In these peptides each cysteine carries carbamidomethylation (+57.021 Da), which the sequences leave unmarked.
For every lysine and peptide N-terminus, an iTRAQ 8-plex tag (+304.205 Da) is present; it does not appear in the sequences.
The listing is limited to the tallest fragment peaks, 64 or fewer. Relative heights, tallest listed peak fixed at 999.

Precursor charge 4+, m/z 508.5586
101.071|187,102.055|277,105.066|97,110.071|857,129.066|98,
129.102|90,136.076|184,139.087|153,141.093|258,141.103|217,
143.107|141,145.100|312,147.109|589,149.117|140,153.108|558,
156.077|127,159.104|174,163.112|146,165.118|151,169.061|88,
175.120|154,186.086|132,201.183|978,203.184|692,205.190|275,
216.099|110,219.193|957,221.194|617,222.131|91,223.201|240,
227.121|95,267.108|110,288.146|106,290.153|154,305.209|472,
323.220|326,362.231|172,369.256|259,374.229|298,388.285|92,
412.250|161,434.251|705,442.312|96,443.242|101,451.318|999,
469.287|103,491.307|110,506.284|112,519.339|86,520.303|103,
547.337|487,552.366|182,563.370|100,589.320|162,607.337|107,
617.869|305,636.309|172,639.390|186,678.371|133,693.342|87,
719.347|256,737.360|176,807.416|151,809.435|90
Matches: {"GSGTAEVELKK": "90%"}
Mods: only the fixed ones; Formula: C68[13C]21H155N22[15N]3O27; Explained intensity: 17%; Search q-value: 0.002; Source protein: Pyruvate kinase (PKM, A0A452ET82); Residues: 126-136; Organism: Capra hircus; Measured neutral mass: 2030.205 Da; Order taken from the database: S2-G3, E8-L9
What each peak is: [(102.055, "imm E"), (305.209, "cleaved tag"), (362.231, "b1"), (442.312, "y2++"), (451.318, "y1"), (506.284, "b3"), (563.370, "y4++"), (589.320, "b4-H2O"), (607.337, "b4"), (678.371, "b5"), (807.416, "b6")]

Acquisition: Sample: Capra hircus. The sample: strain: Anhui white goat; material: ovary; itraq mix: prepubertal and pubertal ovaries. Protease used: trypsin. Measurements were performed with Q Exactive HF as the instrument.